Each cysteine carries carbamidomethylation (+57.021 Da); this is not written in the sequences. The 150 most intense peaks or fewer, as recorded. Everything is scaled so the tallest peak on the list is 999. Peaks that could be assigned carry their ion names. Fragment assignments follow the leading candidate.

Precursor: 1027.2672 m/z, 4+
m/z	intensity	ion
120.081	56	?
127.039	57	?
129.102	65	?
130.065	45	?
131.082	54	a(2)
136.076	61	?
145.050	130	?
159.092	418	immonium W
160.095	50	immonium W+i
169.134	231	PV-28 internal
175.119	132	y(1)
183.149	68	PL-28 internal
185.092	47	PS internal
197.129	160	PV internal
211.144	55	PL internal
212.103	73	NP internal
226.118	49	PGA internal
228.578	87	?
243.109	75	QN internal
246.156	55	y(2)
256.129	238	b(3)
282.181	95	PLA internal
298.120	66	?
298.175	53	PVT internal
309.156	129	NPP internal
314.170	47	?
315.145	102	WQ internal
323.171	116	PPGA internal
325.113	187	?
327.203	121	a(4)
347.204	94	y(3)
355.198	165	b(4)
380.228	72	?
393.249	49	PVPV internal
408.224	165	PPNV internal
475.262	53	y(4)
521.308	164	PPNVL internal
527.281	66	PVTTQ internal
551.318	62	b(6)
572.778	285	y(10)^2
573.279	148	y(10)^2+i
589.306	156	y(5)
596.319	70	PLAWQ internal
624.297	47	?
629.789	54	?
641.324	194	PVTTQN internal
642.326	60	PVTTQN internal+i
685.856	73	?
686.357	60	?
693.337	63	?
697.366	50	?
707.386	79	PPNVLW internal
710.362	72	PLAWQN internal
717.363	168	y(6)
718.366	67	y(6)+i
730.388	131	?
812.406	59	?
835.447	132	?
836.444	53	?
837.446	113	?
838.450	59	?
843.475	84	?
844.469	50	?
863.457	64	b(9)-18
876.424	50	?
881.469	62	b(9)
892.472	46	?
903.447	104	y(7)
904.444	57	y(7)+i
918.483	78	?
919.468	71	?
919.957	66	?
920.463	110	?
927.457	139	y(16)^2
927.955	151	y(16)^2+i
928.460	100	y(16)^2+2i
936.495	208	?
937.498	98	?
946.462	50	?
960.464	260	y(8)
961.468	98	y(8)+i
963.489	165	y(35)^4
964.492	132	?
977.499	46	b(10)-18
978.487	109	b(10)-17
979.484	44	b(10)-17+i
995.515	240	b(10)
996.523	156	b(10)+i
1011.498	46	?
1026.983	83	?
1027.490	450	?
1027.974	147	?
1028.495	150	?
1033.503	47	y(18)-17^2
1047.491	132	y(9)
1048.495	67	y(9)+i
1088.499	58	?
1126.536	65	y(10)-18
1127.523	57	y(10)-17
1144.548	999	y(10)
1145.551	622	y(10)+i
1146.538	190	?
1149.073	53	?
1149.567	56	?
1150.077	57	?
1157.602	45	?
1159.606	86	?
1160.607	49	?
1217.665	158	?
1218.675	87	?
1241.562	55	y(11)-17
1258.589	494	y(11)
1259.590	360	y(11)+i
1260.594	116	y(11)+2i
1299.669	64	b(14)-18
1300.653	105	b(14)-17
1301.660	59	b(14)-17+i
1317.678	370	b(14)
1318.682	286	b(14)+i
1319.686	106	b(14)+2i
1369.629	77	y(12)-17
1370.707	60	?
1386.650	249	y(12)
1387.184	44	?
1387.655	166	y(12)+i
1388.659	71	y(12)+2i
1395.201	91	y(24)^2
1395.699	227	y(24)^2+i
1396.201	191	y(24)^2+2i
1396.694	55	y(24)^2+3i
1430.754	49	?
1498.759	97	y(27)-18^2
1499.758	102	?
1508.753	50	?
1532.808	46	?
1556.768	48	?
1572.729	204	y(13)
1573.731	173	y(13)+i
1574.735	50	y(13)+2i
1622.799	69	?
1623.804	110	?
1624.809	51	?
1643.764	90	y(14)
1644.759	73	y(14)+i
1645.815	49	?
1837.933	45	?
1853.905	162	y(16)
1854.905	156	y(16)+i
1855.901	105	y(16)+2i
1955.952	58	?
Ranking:
1. SAPVPVTTQNPPGAPPNVLWQTPLAWQNPSGWQNQTAR (prob. 99%)
Calculated monoisotopic mass: 4105.0558 Da | Intensity explained: 70% | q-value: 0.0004 | Source protein: Melanoma-associated antigen D1 (MAGED1, Q9Y5V3) | Residues: 277-314 | Species: Homo sapiens | Precursor neutral mass: 4105.040 Da

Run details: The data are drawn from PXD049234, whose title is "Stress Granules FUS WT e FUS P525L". The origin of the sample is Homo sapiens. Conditions of this sample: material: stress granule immunoprecipitate; genotype: FUS wild type; treatment: anti-GFP pull-down (GFP-G3BP1); stress: sodium arsenite 0.5 mM. Digestion protease: trypsin. Fragmentation by HCD; spectra measured on Orbitrap Exploris 480.